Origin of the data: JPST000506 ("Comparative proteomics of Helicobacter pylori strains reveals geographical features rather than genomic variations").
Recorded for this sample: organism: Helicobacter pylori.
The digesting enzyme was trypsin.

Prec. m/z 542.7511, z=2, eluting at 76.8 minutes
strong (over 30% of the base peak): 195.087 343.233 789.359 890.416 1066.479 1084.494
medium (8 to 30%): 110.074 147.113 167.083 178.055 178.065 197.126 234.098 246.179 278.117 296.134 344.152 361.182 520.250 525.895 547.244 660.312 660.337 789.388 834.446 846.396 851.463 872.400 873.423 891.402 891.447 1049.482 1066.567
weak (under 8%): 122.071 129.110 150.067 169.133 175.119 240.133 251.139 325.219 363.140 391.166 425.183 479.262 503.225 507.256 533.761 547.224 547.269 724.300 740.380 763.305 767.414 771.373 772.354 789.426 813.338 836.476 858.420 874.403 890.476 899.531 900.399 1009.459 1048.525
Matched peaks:
175.12 → y1
361.18 → y3
547.24 → y5
660.34 → y6
890.42 → y8
195.09 → b2
296.13 → b3
425.18 → b4
344.15 → y3-NH3
771.37 → y7-H2O
772.35 → y7-NH3
872.40 → y8-H2O
1009.46 → y9-H2O
520.25 → b5-H2O
1084.49 → precursor
110.07 → imm. H
Rank 1: GHTELGEGER
Est. probability: 0.99
Mods: none
Calculated mass: 1083.4945 Da
Mass error: -6.3 ppm
Matched intensity: 43%
Bonds covered: 6 of 9
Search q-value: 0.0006
Precursor neutral mass: 1083.488 Da
Order not fixed by the main ion series: G1-H2, G6-E7, G8-E9